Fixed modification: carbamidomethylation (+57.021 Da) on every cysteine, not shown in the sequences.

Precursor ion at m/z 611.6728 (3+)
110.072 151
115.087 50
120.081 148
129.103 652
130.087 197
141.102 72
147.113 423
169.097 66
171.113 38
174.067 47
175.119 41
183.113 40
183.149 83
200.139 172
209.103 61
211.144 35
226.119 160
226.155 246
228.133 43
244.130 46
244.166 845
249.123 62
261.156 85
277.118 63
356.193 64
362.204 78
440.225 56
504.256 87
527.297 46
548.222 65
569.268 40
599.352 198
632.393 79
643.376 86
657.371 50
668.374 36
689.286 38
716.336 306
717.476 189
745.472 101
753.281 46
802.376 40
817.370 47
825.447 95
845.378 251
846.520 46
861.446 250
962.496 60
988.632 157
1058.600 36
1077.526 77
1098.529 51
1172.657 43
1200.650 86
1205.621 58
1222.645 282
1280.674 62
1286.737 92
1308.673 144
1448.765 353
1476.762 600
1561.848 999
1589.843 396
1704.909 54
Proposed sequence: FEARPDEPRPIPALPK
Conf.: almost certain
PTMs: none; Chemical formula: C84H133N23O23; Theoretical neutral mass: 1831.9945 Da; Mass error: +1.1 ppm; Bond coverage: 9 of 15; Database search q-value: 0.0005; Source protein: DNA helicase (LOC118267387, A0A9R0D1R2); Organism: Spodoptera frugiperda; Order not fixed by the main ion series: F1-E2, A3-R4, P5-D6, P8-R9, P10-I11, P12-A13
Annotation:
147.11: y1
244.17: y2
988.63: y9
277.12: b2
504.26: b4
716.34: b6
845.38: b7
1098.53: b9
1308.67: b11
1476.76: b13
1589.84: b14
129.10: y1-H2O
130.09: y1-NH3
226.16: y2-H2O
249.12: a2
1280.67: a11
1448.77: a13
1561.85: a14
440.23: internal ARPD
120.08: immonium F

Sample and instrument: Species in the dataset: Spodoptera frugiperda and Trichoplusia ni. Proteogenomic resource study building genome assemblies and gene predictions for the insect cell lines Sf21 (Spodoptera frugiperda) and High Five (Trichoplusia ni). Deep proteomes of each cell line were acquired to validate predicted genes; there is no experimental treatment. The digest was prepared with trypsin. Processing: isotope clusters collapsed and converted to charge 1; other peaks left as measured.